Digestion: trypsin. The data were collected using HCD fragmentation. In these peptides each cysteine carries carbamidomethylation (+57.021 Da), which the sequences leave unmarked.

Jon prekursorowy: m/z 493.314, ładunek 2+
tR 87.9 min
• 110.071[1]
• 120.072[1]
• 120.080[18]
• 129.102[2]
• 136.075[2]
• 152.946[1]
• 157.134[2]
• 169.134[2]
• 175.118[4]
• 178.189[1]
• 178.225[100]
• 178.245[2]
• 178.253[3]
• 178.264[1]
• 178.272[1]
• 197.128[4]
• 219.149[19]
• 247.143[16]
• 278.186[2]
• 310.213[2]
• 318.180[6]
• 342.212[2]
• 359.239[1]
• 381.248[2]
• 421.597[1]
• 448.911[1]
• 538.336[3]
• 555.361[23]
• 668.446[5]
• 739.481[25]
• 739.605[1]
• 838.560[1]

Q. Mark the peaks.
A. 120.080 (immonium F), 169.134 (int PV-CO), 175.118 (y1), 197.128 (int PV), 219.149 (a2), 247.143 (b2), 278.186 (y5 2+), 310.213 (int LPV), 318.180 (b3), 342.212 (y3-NH3), 359.239 (y3), 381.248 (int VALP), 538.336 (y5-NH3), 555.361 (y5), 668.446 (y6), 739.481 (y7)

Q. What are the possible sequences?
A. FVALPVIAR - almost certain

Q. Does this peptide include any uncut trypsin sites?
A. None.

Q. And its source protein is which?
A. Small ribosomal subunit protein uS17c (RPS17, P16180), residues 118 to 126; the same sequence is also encoded elsewhere (other genes: 1).

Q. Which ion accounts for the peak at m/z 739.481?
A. You are looking at y7 at m/z 739.481, which corresponds to the last 7 residues (ALPVIAR), charge 1+.

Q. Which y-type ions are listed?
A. y1, y3, y5, y6 and y7.